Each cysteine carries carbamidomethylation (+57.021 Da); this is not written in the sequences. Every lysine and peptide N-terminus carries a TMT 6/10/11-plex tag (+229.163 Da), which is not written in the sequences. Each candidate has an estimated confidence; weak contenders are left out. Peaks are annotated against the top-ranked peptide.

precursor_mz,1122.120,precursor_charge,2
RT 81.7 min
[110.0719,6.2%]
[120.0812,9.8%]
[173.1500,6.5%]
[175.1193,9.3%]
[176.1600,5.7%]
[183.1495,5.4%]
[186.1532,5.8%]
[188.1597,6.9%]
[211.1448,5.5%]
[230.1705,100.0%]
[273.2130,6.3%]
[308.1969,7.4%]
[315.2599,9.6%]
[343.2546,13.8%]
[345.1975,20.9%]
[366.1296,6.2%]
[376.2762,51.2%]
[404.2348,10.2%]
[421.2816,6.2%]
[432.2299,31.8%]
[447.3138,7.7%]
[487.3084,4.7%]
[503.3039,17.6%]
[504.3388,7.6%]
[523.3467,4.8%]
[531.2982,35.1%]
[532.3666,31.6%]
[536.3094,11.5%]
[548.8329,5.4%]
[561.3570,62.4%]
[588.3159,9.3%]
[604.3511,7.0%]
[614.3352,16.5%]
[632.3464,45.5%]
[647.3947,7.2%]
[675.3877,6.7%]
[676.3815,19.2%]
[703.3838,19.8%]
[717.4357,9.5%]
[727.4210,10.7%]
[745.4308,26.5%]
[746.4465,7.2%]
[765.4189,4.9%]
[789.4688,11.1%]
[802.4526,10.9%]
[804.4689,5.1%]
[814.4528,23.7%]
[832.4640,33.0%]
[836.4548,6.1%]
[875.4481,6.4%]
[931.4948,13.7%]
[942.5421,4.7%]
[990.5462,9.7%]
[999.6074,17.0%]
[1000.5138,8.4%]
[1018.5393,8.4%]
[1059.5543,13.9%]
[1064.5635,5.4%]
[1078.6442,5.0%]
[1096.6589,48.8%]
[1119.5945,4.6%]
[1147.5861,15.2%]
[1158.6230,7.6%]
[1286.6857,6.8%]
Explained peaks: 376.2762: y1+ +K; 447.3138: y2+ +A; 504.3388: y3+ +G; 561.3570: y4+ +G; 676.3815: y5+ +D; 789.4688: y6+ +I; 999.6074: y8+ +PL; 1096.6589: y9+ +P; 548.8329: y9++; 345.1975: b1+ +D; 432.2299: b2+ +S; 531.2982: b3+ +V; 632.3464: b4+ +T; 745.4308: b5+ +L; 832.4640: b6+ +S; 1018.5393: b7+ +W; 1147.5861: b8+ +E; 487.3084: y3-NH3+; 1078.6442: y9-H2O+; 604.3511: y10-H2O++; 614.3352: b4-H2O+; 727.4210: b5-H2O+; 814.4528: b6-H2O+; 404.2348: a2+; 503.3039: a3+; 717.4357: a5+; 804.4689: a6+; 990.5462: a7+; 1119.5945: a8+; 183.1495: PL-CO internal; 211.1448: PL internal; 308.1969: PPL internal; 421.2816: PPLI internal; 536.3094: PPLID internal; 230.1705: tag ion
Possible peptides:
* DSVTLSWEPPLIDGGAK: secure
Chemical formula: C96[13C]8H165N21[15N]2O31 | Calculated mass: 2242.2251 Da | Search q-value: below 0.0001 | Source protein: Titin (Ttn, A2ASS6) | Residues: 27002-27018 | Organism: Mus musculus | Residues whose order the peaks leave open: P10-L11

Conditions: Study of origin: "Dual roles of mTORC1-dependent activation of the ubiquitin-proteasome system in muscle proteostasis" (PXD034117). The sample was obtained from Mus musculus. Sample details: material: skeletal muscle. The proteins had been digested by trypsin. Data were collected on Q Exactive HF.